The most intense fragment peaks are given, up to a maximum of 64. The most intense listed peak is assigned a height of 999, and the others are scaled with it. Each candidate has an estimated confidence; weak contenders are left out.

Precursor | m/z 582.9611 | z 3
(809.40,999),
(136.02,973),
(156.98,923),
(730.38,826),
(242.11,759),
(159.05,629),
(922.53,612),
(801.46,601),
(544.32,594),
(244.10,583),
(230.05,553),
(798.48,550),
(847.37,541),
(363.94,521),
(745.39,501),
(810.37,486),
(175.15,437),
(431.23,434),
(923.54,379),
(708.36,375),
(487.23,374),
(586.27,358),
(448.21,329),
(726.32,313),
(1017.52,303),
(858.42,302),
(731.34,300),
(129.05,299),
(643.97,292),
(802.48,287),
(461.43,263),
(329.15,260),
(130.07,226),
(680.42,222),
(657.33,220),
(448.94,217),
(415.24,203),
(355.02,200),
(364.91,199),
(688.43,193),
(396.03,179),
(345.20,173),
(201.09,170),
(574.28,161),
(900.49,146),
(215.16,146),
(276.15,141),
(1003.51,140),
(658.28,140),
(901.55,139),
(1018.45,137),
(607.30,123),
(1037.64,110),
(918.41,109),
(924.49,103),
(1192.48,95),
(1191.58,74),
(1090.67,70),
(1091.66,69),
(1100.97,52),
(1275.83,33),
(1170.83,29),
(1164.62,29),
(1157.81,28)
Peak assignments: 175.15 y1 +R, 431.23 y3 +QQ, 544.32 y4 +L, 730.38 y5 +W, 801.46 y6 +A, 900.49 y7 +V, 1003.51 y8 +C, 1090.67 y9 +S, 688.43 y12^2 +DVA, 487.23 b5, 244.10 b5^2, 586.27 b6 +V, 657.33 b7 +A, 329.15 b7^2, 847.37 b9 +SC, 1017.52 b11 +VA, 415.24 b9-H2O^2, 129.05 a1, 159.05 imm(W), 731.34 y5 13C, 802.48 y6 13C, 1018.45 b11 13C
Possible sequences:
* RASGDVASCVAWLQQR: 99%
Modified residues: none | Share of listed intensity explained: 39% | Bond coverage: 11 of 15 | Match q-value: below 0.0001 | Species: Mus musculus | Stretches of unproven order: R1-G4

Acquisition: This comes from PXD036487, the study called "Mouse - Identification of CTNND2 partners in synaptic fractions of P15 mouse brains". The biological source of the sample is Mus musculus. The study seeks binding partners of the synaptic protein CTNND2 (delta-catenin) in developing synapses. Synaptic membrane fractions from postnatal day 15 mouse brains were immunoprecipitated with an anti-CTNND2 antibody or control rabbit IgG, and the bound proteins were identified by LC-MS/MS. Recorded for this sample: strain: Swiss; material: brain synaptic membrane fraction; time: postnatal day 15. The proteins underwent trypsin digestion. Spectra from Orbitrap Fusion, fragmentation method HCD. Low-resolution MS/MS; allow 0.5 m/z on fragment masses.